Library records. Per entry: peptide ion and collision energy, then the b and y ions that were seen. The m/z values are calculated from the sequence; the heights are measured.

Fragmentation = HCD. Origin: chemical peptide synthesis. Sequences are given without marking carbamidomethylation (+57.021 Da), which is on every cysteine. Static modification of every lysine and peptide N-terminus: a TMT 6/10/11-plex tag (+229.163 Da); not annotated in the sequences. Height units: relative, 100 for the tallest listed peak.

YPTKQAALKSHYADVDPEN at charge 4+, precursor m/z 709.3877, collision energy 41
133.0608;56 [y1]
262.1034;9 [y2]
359.1561;66 [y3]
393.2336;100 [b1]
474.1831;4 [y4]
474.7996;39 [b4^2]
490.2863;3 [b2]
538.8289;34 [b5^2]
563.6937;66 [b9^3]
574.3474;31 [b6^2]
591.3340;5 [b3]
592.7044;89 [b10^3]
609.8660;30 [b7^2]
638.3907;75 [b11^3]
666.4080;8 [b8^2]
692.7452;18 [b12^3]
716.4242;11 [b13^3]
754.7665;67 [b14^3]
787.7893;5 [b15^3]
826.1317;35 [b16^3]
845.0370;5 [b9^2]
858.4825;3 [b17^3]
888.5530;3 [b10^2]
948.5919;3 [b4]
1076.6505;2 [b5]
1147.6876;2 [b6]
1218.7247;2 [b7]

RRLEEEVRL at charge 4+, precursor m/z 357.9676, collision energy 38
132.1019;12 [y1]
181.4623;38 [b2^3]
193.6393;9 [b1^2]
194.1394;1 [y3^2]
219.1570;7 [b3^3]
262.1712;57 [b4^3]
271.6898;12 [b2^2]
288.2030;78 [y2]
305.1854;42 [b5^3]
328.2319;6 [b3^2]
348.1996;63 [b6^3]
348.5330;22 [y8^3]
381.2224;13 [b7^3]
386.2713;12 [b1]
387.2714;100 [y3]
392.7532;20 [b4^2]
433.2561;3 [b8^3]
444.2453;12 [y7^2]
457.2745;30 [b5^2]
516.3140;35 [y4]
521.7958;42 [b6^2]
522.2958;27 [y8^2]
571.3300;15 [b7^2]
645.3566;17 [y5]
774.3992;12 [y6]
887.4833;3 [y7]

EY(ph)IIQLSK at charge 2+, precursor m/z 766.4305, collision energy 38
359.2128;86 [b1]
376.2757;79 [y1]
463.3078;100 [y2]
576.3918;71 [y3]
602.2424;76 [b2]
704.4504;66 [y4]
715.3265;76 [b3]
817.5345;48 [y5]
828.4106;61 [b4]
930.6185;13 [y6]
956.4692;55 [b5]
1069.5532;22 [b6]
1156.5852;5 [b7]
1173.6482;7 [y7]

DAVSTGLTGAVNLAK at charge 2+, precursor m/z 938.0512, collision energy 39
345.1971;75 [b1]
376.2757;83 [y1]
416.2343;100 [b2]
447.3128;53 [y2]
515.3027;73 [b3]
558.3529;2 [y9^2]
560.3969;23 [y3]
602.3347;32 [b4]
674.4398;33 [y4]
703.3824;14 [b5]
760.4039;28 [b6]
773.5082;13 [y5]
844.5453;7 [y6]
873.4879;18 [b7]
901.5668;16 [y7]
974.5356;10 [b8]
1002.6145;14 [y8]
1031.5570;9 [b9]
1102.5941;16 [b10]
1115.6986;3 [y9]
1172.7201;8 [y10]
1201.6626;8 [b11]
1273.7677;5 [y11]
1315.7056;7 [b12]
1360.7998;10 [y12]
1428.7896;3 [b13]
1459.8682;2 [y13]
1499.8267;2 [b14]
1530.9053;2 [y14]

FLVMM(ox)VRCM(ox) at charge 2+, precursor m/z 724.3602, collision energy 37
166.0532;15 [y1]
326.0839;17 [y2]
377.2386;88 [b1]
482.1850;4 [y3]
490.3227;95 [b2]
561.8219;11 [b7^2]
581.2534;5 [y4]
589.3911;100 [b3]
641.8372;4 [b8^2]
720.4316;91 [b4]
867.4670;22 [b5]
958.3977;5 [y7]
966.5354;6 [b6]
1071.4818;5 [y8]

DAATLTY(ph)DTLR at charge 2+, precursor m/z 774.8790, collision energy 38
175.1190;87 [y1]
288.2030;21 [y2]
345.1971;72 [b1]
389.2507;100 [y3]
416.2343;38 [b2]
487.2714;42 [b3]
504.2776;6 [y4]
588.3190;45 [b4]
701.4031;34 [b5]
747.3073;4 [y5]
802.4508;20 [b6]
848.3550;10 [y6]
961.4390;11 [y7]
1045.4805;5 [b7]
1062.4867;15 [y8]
1133.5238;10 [y9]
1160.5074;23 [b8]
1204.5609;23 [y10]
1261.5551;3 [b9]

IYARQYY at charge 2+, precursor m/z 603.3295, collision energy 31
182.0812;47 [y1]
343.2543;54 [b1]
345.1445;32 [y2]
367.2315;100 [b4^2]
431.2608;41 [b5^2]
506.3176;51 [b2]
512.7925;49 [b6^2]
577.3547;60 [b3]
700.3413;21 [y5]
733.4558;25 [b4]
863.4046;100 [y6]

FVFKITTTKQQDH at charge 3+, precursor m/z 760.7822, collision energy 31
156.0768;100 [y1]
271.1037;7 [y2]
377.2386;16 [b1]
476.3070;12 [b2]
490.8203;14 [b4^2]
547.3624;23 [b5^2]
597.8862;14 [b6^2]
623.3754;5 [b3]
648.4100;5 [b7^2]
698.9338;5 [b8^2]
829.4855;7 [y10^2]
884.4788;5 [y5]
903.0197;12 [y11^2]
941.5921;7 [b10^2]
952.5539;9 [y12^2]
1005.6214;5 [b11^2]
1063.1349;79 [b12^2]
1086.5741;7 [y7]
1187.6218;9 [y8]
1300.7058;7 [y9]

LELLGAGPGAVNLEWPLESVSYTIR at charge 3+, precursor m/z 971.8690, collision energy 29
175.1190;8 [y1]
288.2030;3 [y2]
343.2543;3 [b1]
389.2507;4 [y3]
472.2969;4 [b2]
552.3140;6 [y4]
582.8166;9 [y10^2]
585.3809;8 [b3]
639.3461;12 [y5]
675.8563;7 [y11^2]
698.4650;16 [b4]
738.4145;8 [y6]
755.4865;10 [b5]
825.4465;16 [y7]
826.5236;31 [b6]
883.5450;46 [b7]
954.4891;16 [y8]
1037.6193;8 [b9]
1067.5731;6 [y9]
1108.6564;25 [b10]
1164.6259;100 [y10]
1207.7247;23 [b11]
1321.7677;7 [b12]
1350.7052;37 [y11]
1434.8518;4 [b13]
1479.7478;19 [y12]
1563.8944;17 [b14]
1592.8319;2 [y13]
1706.8748;6 [y14]
1749.9736;4 [b15]

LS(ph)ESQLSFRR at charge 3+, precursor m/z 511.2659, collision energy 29
166.1137;1 [y2^2]
175.1190;35 [y1]
239.6479;3 [y3^2]
283.1639;8 [y4^2]
339.7059;12 [y5^2]
343.2543;7 [b1]
403.7352;14 [y6^2]
447.2512;80 [y7^2]
478.2885;100 [y3]
510.2526;5 [b2]
511.7725;59 [y8^2]
565.3205;16 [y4]
678.4045;6 [y5]
679.3394;7 [b9^2]
854.3858;4 [b5]

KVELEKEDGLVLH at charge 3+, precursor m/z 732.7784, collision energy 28
156.0768;100 [y1]
269.1608;32 [y2]
294.2177;1 [b1^2]
368.2292;5 [y3]
408.2732;4 [b3^2]
464.8152;1 [b4^2]
529.3365;2 [b5^2]
538.3348;12 [y5]
570.3347;2 [y8^2]
587.4281;5 [b1]
653.3617;2 [y6]
691.3981;3 [y10^2]
707.9655;3 [b6^2]
772.4868;8 [b7^2]
815.5391;4 [b3]
830.0002;46 [b8^2]
858.5110;8 [b9^2]
915.0530;39 [b10^2]
964.5872;77 [b11^2]
1021.1292;83 [b12^2]
1057.6658;2 [b5]

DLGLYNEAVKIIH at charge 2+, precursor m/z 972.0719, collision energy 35
156.0768;40 [y1]
269.1608;8 [y2]
345.1971;41 [b1]
458.2812;16 [b2]
515.3027;18 [b3]
628.3867;22 [b4]
739.5027;15 [y4]
781.4531;100 [b10^2]
791.4501;10 [b5]
837.9952;80 [b11^2]
894.5372;81 [b12^2]
905.4930;6 [b6]
909.6083;8 [y6]
1034.5356;16 [b7]
1105.5728;10 [b8]
1152.6938;7 [y8]
1204.6411;11 [b9]
1315.7572;5 [y9]